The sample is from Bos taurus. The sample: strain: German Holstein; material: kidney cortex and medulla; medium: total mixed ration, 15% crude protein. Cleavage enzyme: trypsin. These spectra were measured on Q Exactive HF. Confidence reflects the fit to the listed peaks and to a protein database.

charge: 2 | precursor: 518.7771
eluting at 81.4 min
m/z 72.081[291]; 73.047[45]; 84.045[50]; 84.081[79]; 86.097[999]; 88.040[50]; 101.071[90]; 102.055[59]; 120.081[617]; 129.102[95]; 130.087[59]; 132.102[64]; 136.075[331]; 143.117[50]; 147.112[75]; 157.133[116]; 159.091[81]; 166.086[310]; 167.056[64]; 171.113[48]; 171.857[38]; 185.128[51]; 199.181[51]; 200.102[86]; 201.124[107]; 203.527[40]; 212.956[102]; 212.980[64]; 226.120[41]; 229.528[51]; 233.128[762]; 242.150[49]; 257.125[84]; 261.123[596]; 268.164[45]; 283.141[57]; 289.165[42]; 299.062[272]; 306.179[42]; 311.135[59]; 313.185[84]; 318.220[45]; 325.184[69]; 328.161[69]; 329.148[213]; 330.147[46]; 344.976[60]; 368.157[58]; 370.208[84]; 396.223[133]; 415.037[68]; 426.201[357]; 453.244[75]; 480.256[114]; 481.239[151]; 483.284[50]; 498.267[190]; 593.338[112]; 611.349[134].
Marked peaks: 86.097 = imm(L/I), 233.128 = int(PY-CO), 120.081 = imm(F), 261.123 = int(PY), 426.201 = y3, 136.075 = imm(Y), 166.086 = y1, 329.148 = y2, 498.267 = b6, 481.239 = b6-NH3, 611.349 = b7, 157.133 = int(AI-CO), 480.256 = b6-H2O, 593.338 = b7-H2O, 101.071 = a1, 200.102 = int(GAA), 313.185 = int(GAAI), 257.125 = b3, 328.161 = b4, 311.135 = b4-NH3, 185.128 = int(AI), 143.117 = int(IG-CO), 84.045 = imm(Q-NH3), 242.150 = int(AIG), 171.113 = int(IG), 268.164 = int(GIP)
Leading candidate: QGAAIGIPYF, confident
PTMs: none; Formula: C50H73N11O13; Calculated monoisotopic mass: 1035.5389 Da; Mass error: +0.7 ppm; Bond coverage: 6 of 9; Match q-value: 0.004; Source protein: Zeta-crystallin (CRYZ, O97764); Residues: 125-134; Measured neutral mass: 1035.540 Da; Stretches of unproven order: Q1-A3, I5-G6